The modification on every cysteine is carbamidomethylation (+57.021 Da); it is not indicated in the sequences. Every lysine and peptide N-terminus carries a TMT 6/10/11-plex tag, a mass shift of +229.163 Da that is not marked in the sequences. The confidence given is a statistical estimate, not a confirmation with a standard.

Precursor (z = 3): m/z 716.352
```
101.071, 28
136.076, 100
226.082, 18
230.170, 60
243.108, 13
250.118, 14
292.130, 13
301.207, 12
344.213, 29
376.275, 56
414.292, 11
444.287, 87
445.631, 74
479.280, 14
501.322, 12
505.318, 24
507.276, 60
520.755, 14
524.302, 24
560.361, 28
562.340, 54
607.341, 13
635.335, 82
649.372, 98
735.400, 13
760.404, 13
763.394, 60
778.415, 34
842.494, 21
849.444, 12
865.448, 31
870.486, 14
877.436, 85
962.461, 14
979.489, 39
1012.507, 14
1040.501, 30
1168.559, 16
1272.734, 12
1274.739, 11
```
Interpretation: NYQQNYQNSESGEK
Confidence: 0.99
Chemical formula: C85[13C]8H141N23[15N]2O33 | Cleavages seen: 13 of 13 | Observed mass: 2146.034 Da | Order taken from the database: none
Peak labels: 101.071 [imm. Q]; 136.076 [imm. Y]; 230.170 [intact tag]; 243.108 [internal-QN]; 292.130 [internal-YQ]; 344.213 [b1]; 376.275 [y1]; 479.280 [a2]; 505.318 [y2]; 507.276 [b2]; 562.340 [y3]; 607.341 [a3]; 635.335 [b3]; 649.372 [y4]; 735.400 [a4]; 760.404 [y5-H2O]; 763.394 [b4]; 778.415 [y5]; 849.444 [a5]; 865.448 [y6]; 877.436 [b5]; 962.461 [y7-NH3]; 979.489 [y7]; 1012.507 [a6]; 1040.501 [b6]; 1168.559 [b7]

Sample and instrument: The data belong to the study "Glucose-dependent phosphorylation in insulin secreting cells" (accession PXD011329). In terms of species, the sample is from Rattus norvegicus. Sample details: strain: INS-1E; material: cell lysate; medium: Krebs-Ringer bicarbonate HEPES buffer; multiplexed conditions: high glucose 16.7 mM and low glucose 2.5 mM at 5, 30 and 60 min. Protease for the digest: trypsin. Run on LTQ Orbitrap Elite.